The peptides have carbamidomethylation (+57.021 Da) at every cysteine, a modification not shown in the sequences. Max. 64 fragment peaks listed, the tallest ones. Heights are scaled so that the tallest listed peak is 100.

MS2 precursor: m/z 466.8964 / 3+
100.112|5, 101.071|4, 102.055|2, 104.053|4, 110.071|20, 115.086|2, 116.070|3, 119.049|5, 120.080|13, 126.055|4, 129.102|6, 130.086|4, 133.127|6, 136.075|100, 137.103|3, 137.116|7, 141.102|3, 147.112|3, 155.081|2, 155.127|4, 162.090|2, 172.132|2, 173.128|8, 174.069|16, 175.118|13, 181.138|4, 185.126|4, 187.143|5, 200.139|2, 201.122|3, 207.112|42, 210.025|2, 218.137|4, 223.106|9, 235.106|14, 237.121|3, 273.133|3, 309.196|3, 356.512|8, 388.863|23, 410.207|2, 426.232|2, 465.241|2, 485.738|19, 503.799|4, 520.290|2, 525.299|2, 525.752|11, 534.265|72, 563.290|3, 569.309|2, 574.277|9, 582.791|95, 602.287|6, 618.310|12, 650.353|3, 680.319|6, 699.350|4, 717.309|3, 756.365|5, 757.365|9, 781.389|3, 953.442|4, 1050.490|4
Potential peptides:
* YAPPPRDYTYR, confident
PTMs: none
Monoisotopic mass: 1397.6728 Da
Share of listed intensity explained: 66%
Bond coverage: 6 of 10
Precursor neutral mass: 1397.667 Da
Order taken from the database: P5-D7, Y8-Y10
Peak identities:
136.075 imm. Y
582.791 y9²⁺
534.265 y8²⁺
207.112 a2
388.863 y9³⁺
485.738 y7²⁺
235.106 b2
175.118 y1
618.310 y10²⁺
525.752 y8-NH3²⁺
574.277 y9-NH3²⁺
356.512 y8³⁺
602.287 y4
953.442 y7-NH3
1050.490 y8-NH3
563.290 int(PPPRD)

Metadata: Species sampled: Homo sapiens. Fragmentation technique: HCD.